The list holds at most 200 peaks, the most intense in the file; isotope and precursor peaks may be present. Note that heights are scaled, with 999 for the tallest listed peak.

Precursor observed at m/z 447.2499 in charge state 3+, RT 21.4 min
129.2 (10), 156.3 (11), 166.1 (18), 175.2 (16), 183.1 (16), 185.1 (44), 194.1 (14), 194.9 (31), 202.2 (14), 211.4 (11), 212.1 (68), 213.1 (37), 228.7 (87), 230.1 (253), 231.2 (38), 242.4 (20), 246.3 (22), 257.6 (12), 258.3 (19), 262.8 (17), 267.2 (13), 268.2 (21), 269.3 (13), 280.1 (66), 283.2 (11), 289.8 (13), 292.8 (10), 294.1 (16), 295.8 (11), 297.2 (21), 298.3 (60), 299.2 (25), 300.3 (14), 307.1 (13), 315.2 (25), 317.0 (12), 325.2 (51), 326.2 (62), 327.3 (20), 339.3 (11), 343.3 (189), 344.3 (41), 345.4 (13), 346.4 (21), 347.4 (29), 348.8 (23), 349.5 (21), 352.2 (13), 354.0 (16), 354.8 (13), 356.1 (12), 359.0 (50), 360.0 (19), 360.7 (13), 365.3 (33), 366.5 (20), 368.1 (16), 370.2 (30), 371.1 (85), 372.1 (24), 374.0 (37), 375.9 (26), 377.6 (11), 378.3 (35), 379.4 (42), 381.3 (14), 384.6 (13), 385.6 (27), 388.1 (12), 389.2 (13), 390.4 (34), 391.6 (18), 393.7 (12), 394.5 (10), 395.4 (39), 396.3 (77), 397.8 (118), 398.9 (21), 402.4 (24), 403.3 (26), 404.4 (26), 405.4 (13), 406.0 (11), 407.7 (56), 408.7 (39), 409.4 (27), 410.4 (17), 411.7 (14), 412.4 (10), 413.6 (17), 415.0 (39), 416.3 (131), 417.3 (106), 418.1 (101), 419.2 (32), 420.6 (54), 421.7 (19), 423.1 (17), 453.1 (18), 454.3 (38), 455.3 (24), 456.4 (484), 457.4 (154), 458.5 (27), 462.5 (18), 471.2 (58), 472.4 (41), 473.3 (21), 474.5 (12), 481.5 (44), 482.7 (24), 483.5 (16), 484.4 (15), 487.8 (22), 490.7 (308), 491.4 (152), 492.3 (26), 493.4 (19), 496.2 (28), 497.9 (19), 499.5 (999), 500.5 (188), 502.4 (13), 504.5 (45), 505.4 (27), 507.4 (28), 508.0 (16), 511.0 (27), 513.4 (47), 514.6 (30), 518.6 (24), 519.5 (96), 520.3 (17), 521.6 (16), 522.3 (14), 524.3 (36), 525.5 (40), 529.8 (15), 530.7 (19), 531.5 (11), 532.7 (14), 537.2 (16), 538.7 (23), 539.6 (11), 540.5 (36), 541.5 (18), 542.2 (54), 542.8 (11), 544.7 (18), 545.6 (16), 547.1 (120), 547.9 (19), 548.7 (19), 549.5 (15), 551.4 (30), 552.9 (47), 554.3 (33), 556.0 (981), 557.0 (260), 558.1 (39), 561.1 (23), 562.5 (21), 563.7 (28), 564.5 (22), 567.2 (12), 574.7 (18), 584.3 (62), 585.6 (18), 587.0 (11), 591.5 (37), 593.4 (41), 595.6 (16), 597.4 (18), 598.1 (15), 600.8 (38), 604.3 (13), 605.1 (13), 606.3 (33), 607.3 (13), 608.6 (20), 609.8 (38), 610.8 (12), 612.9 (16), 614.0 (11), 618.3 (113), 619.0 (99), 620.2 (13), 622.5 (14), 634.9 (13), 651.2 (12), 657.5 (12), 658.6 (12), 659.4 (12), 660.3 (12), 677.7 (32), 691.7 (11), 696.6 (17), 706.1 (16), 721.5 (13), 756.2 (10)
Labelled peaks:
| m/z | ion |
|---|---|
| 499.5 | y(9)++ |
| 556.0 | y(10)++ +N |
| 343.3 | b(3)+ +DIN |
| 456.4 | b(4)+ +L |
| 228.7 | b(4)++ |
| 490.7 | y(9)-H2O++ |
| 457.4 | b(4)+ M+1 |
Proposed sequence: DINLAAEPKVNR 35% / NDLPVNEAAIRK 5% / none of these 60%
Different peptides fit this precursor.
Neutral mass: 1338.728 Da

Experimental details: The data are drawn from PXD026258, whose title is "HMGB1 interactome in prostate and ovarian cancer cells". Source organism: Homo sapiens. Experimental condition: material: cancer cells. The digestion used trypsin. Precursors were fragmented using CID; instrument: LTQ Orbitrap Velos. Fragment m/z values are accurate only to about 0.5.